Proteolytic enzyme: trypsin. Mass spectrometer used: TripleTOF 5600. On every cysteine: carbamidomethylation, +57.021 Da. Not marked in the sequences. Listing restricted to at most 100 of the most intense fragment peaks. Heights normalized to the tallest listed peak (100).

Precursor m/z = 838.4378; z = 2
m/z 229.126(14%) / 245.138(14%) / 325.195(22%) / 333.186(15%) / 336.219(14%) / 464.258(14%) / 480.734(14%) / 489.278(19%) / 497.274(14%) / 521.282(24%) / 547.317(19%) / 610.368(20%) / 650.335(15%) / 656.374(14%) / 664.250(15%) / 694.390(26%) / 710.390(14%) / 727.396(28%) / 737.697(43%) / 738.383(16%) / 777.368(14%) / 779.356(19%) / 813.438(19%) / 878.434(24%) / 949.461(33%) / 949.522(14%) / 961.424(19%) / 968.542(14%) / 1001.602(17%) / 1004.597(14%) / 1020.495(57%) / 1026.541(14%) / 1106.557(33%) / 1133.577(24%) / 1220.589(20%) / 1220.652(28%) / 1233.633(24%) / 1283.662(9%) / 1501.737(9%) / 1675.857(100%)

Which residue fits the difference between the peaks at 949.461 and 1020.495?
Spacing 71.034 -> alanine (A), residue mass 71.037.

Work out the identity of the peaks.
464.258 is y4; 521.282 is y5; 650.335 is y6; 779.356 is y7; 878.434 is y8; 949.461 is y9; 1020.495 is y10; 1133.577 is y11; 656.374 is b7; 727.396 is b8; 1026.541 is b11; 1283.662 is b14; 1501.737 is b16; 229.126 is y2-NH3; 1675.857 is p

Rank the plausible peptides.
AALEASLAAVEEGAFAR [high]

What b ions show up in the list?
b7, b8, b11, b14 and b16.

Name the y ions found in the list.
y4, y5, y6, y7, y8, y9, y10 and y11.

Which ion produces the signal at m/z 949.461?
The peak at m/z 949.461 is the ion y9, which here means the last 9 residues (AVEEGAFAR), charge 1+.

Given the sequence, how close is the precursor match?
The calculated value is m/z 838.4361, and the resulting error is +2.0 ppm.